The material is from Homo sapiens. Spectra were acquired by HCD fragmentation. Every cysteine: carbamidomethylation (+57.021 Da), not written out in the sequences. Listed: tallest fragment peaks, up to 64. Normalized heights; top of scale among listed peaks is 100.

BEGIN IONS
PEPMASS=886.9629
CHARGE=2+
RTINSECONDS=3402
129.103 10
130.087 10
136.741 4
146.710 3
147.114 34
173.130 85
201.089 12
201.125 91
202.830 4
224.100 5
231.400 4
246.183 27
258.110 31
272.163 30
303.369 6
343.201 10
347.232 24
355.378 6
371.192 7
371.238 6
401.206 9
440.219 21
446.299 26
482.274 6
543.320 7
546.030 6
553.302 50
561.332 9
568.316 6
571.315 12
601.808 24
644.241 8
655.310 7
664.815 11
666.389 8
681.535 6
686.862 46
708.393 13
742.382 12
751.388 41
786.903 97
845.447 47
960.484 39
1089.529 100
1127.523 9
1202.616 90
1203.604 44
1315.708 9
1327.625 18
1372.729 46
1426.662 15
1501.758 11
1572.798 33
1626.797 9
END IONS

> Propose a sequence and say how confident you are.
1) TVAEGLIEDHFDVTVK [high]

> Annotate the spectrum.
y1-H2O 129.103 | y1-NH3 130.087 | y1 147.114 | a2 173.130 | int. AE 201.089 | b2 201.125 | y2 246.183 | int. AEG 258.110 | b3 272.163 | y3 347.232 | int. AEGL 371.192 | b4 401.206 | b5-H2O 440.219 | y4 446.299 | y5-H2O 543.320 | b6-H2O 553.302 | y5 561.332 | b6 571.315 | y10 2+ 601.808 | b12-H2O 2+ 655.310 | b7-H2O 666.389 | y12 2+ 686.862 | y6 708.393 | y13-H2O 2+ 742.382 | y13 2+ 751.388 | y14 2+ 786.903 | y7 845.447 | y8 960.484 | y9 1089.529 | y10 1202.616 | y11 1315.708 | b12 1327.625 | y12 1372.729 | y13 1501.758 | y14 1572.798 | b15 1626.797